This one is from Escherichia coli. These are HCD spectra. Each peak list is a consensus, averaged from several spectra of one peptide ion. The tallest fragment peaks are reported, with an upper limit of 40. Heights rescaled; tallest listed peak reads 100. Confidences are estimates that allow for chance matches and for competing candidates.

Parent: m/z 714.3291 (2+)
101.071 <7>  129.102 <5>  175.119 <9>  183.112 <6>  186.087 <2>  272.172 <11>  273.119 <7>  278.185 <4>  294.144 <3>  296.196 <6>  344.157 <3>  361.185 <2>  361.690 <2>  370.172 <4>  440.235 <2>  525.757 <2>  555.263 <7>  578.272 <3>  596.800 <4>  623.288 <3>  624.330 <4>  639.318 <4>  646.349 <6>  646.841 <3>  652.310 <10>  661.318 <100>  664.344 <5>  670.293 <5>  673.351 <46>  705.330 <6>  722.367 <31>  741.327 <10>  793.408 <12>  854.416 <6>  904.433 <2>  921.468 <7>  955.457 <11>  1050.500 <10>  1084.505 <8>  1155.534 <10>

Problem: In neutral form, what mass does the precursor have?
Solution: From (m/z − 1.00728) × 2 we get 1426.644 Da.

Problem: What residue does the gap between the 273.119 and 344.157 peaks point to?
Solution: Delta = 71.038; match: alanine (A) (residue mass 71.037).

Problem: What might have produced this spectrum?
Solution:
#1 SGQAETLADH[Carbamidomethyl]EGR (confidence 95%)

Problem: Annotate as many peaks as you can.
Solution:
  955.457 y8
  1155.534 y10
  741.327 y6
  175.119 y1
  1084.505 y9
  273.119 b3
  101.071 imm Q
  555.263 y4
  854.416 y7
  705.330 parent-H2O++
  670.293 y5
  578.272 y10++
  344.157 b4
  361.185 y3

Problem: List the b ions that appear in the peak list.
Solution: b3 and b4.

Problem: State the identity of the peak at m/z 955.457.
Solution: The peak at m/z 955.457 is y8: the last 8 residues (TLADHEGR), charge 1+.

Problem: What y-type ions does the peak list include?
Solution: y1, y3, y4, y5, y6, y7, y8, y9 and y10.